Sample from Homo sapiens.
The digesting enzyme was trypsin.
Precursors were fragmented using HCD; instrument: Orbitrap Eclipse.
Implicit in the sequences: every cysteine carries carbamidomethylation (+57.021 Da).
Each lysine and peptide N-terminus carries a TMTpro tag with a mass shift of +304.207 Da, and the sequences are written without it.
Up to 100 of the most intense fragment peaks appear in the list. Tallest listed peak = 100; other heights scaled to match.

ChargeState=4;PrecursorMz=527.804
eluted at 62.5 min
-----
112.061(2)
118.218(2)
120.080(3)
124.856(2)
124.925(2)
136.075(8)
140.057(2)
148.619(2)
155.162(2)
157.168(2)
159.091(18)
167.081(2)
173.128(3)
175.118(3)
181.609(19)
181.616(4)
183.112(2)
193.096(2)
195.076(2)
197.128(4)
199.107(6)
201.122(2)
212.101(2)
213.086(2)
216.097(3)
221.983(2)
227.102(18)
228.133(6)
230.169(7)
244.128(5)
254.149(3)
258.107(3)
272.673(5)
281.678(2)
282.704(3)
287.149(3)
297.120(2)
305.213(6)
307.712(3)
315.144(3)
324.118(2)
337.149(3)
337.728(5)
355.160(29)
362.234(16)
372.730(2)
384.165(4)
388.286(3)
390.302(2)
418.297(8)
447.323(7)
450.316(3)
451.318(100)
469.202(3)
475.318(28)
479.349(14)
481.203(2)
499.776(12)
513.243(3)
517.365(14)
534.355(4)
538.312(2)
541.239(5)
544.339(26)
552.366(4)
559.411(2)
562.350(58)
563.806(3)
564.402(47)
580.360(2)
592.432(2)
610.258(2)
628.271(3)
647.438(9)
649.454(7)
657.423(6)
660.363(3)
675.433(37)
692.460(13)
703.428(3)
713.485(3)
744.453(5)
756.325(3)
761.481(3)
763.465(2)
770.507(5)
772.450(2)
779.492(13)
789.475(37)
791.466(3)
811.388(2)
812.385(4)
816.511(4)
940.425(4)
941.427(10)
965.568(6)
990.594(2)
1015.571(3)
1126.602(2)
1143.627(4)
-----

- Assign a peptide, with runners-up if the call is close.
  {"GISLNPEQWSQLK": "very high"}

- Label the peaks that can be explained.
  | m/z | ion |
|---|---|
| 451.318 | y1 |
| 564.402 | y2 |
| 282.704 | y2²⁺ |
| 692.460 | y3 |
| 779.492 | y4 |
| 965.568 | y5 |
| 660.363 | y8²⁺ |
| 362.234 | b1 |
| 475.318 | b2 |
| 562.350 | b3 |
| 675.433 | b4 |
| 789.475 | b5 |
| 1015.571 | b7 |
| 1143.627 | b8 |
| 761.481 | y4-H2O |
| 538.312 | y6-H2O²⁺ |
| 544.339 | b3-H2O |
| 657.423 | b4-H2O |
| 772.450 | b5-NH3 |
| 1126.602 | b8-NH3 |
| 447.323 | a2 |
| 534.355 | a3 |
| 647.438 | a4 |
| 173.128 | internal IS-CO |
| 183.112 | internal IS-H2O |
| 199.107 | internal PE-CO |
| 201.122 | internal IS |
| 212.101 | internal NP |
| 216.097 | internal SQ |
| 227.102 | internal PE |
| 228.133 | internal LN |
| 258.107 | internal EQ |
| 287.149 | internal QW-CO |
| 315.144 | internal QW |
| 337.149 | internal PEQ-H2O |
| 355.160 | internal PEQ |
| 469.202 | internal NPEQ |
| 541.239 | internal PEQW |
| 628.271 | internal PEQWS |
| 756.325 | internal PEQWSQ |
| 159.091 | Imm-W |
| 305.213 | tag ion |